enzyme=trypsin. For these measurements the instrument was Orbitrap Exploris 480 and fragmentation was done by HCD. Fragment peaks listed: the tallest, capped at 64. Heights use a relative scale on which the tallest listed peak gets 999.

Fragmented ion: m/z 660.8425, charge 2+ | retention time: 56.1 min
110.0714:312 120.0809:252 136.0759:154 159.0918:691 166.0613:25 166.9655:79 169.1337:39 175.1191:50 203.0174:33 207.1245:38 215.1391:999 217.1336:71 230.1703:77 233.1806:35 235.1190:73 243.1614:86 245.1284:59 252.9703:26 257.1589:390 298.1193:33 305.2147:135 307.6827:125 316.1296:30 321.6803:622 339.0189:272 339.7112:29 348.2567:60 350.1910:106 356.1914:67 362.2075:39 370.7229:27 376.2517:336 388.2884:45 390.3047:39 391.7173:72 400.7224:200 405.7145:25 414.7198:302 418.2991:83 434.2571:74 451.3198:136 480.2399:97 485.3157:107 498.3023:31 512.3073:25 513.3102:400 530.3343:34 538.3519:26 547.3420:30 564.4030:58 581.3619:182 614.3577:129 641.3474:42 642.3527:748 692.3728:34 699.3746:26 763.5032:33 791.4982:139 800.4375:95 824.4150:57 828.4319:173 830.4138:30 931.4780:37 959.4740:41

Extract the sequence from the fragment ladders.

The precursor appears at m/z 660.8425 with charge 2+; its neutral mass is 1319.670 Da.

With a proton (1.007) as the starting point, the b ladder from the N-terminus reads:
b1 376.2517: +375.2444 = A with the terminal +304.21
b2 513.3102: +137.0585 = H
b3 642.3527: +129.0425 = E
b4 828.4319: +186.0792 = W
b5 959.4740: +131.0421 = M
Delta (MH+ - H2O - last b): 343.19 = a gap of unknown composition

What the steps support is (+304.21)-AHEWM[343.19]; they leave the rest open.

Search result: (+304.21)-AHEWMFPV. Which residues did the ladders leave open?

343.19 Da is FPV, whose residues add up to 343.190.
Calculated mass 1319.666 Da; observed 1319.670 Da.

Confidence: 0.99
Ion assignments:
immonium H	110.0714
immonium F	120.0809
immonium W	159.0918
y2	215.1391
int(FP-CO)	217.1336
int(FP)	245.1284
int(EW-H2O)	298.1193
whole tag	305.2147
int(EW)	316.1296
a1	348.2567
y3	362.2075
b1	376.2517
b4-H2O 2+	405.7145
b4 2+	414.7198
b5 2+	480.2399
a2	485.3157
b2	513.3102
a3	614.3577
b3	642.3527
a4	800.4375
b4	828.4319
a5	931.4780
b5	959.4740